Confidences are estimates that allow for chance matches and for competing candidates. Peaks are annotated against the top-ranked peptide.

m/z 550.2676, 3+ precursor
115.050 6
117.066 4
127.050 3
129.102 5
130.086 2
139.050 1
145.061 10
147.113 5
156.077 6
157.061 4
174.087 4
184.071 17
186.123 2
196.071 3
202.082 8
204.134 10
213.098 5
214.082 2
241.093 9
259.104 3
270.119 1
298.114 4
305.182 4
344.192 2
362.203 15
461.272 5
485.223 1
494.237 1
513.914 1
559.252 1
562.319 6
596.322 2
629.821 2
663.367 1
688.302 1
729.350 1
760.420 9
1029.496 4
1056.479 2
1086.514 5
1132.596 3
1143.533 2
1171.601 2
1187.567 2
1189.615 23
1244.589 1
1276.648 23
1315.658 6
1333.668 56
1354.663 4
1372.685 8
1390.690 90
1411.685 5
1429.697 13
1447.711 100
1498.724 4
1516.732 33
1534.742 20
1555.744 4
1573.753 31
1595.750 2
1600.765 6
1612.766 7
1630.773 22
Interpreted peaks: 147.113 (y1 +K); 145.061 (b2 +SG); 1187.567 (b11); 129.102 (y1-H2O); 130.086 (y1-NH3); 127.050 (b2-H2O); 117.066 (a2)
Interpretation: SGASISYMYKVDAEK - possible; NNYKVDVDVPDDAGK - unlikely
Observed mass: 1647.781 Da

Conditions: Species: Flavobacterium johnsoniae. Sample details: strain: CJ1827 (streptomycin-resistant derivative of ATCC 17061); material: cell lysate; medium: Casitone Yeast Extract (CYE); extract: anti-GFP co-immunoprecipitation after DSSO cross-linking. Protease for the digest: trypsin. The instrument was Q Exactive Plus. Where isotope peaks gave a fragment's charge, it was converted to its singly charged m/z.